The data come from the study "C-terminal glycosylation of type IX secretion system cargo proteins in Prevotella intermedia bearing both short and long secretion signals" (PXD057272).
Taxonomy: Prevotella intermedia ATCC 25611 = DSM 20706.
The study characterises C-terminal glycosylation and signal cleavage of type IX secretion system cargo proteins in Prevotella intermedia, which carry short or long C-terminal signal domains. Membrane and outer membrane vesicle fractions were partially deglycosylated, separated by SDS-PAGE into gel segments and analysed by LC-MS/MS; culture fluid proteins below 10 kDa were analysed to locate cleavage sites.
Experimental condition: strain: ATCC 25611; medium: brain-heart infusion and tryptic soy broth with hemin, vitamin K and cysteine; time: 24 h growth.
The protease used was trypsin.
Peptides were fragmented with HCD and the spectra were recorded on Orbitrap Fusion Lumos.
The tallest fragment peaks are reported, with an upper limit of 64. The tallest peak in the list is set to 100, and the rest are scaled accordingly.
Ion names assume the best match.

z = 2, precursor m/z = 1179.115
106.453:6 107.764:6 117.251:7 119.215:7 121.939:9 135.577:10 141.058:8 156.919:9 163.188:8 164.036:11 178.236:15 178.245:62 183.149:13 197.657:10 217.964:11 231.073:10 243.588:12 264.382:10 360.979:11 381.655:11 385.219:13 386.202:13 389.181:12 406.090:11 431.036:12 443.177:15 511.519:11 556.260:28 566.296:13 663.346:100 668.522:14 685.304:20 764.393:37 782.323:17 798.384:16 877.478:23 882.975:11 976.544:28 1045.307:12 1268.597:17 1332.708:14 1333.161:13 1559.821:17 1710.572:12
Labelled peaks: 566.296 is y4 | 663.346 is y5 | 764.393 is y6 | 877.478 is y7 | 976.544 is y8 | 1332.708 is y11 | 1559.821 is y13 | 556.260 is b5 | 798.384 is b7 | 1268.597 is b11 | 385.219 is y3-18 | 386.202 is y3-17 | 183.149 is a2 | 389.181 is internal-PYQ | 443.177 is internal-PTED | 685.304 is internal-PTEDLE
Plausible peptides:
1. IPTEDLENLENLVLTPYQQK 90%
Calculated mass: 2356.2162 Da; Intensity explained: 52%; Cleavages seen: 9 of 19; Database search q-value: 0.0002; Precursor neutral mass: 2356.215 Da; Cleavage: one end was not made by the enzyme